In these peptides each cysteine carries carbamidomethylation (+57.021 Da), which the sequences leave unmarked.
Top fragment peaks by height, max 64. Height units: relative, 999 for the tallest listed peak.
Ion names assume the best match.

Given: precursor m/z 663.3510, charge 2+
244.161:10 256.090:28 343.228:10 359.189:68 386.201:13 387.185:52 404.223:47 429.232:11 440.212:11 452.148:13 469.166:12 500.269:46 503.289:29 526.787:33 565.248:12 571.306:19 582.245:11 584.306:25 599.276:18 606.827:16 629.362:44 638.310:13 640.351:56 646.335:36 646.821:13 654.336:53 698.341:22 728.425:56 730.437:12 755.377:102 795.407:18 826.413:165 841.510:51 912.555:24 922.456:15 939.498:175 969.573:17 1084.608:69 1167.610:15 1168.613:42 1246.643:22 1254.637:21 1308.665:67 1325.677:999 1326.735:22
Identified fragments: y4+ at 404.223 | y5+ +V at 503.289 | y6+ +H at 640.351 | y7+ +D at 755.377 | y8+ +A at 826.413 | y9+ +L at 939.498 | y10++ +I at 526.787 | y11+ +D at 1167.610 | y11++ at 584.306 | y12+ +S at 1254.637 | b4+ at 387.185 | b5+ +L at 500.269 | b6+ +A at 571.306 | b9+ +DHV at 922.456 | b3-H2O+ at 256.090 | a4+ at 359.189 | parent-H2O++ at 654.336 | parent+ at 1325.677 | internal-SDIL at 429.232
Candidate peptides:
1. ASDILADHVSAAR | 0.90
PTMs: none | Elemental formula: C55H92N18O20 | Calculated mass: 1324.6735 Da | Error: +10.5 ppm | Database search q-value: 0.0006 | Precursor neutral mass: 1324.687 Da

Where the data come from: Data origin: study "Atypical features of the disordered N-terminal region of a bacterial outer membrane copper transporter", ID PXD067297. Sample organism: Caulobacter vibrioides NA1000. Experimental condition: strain: NA1000; medium: PYE. Digestion enzyme: trypsin. Source instrument: timsTOF Pro.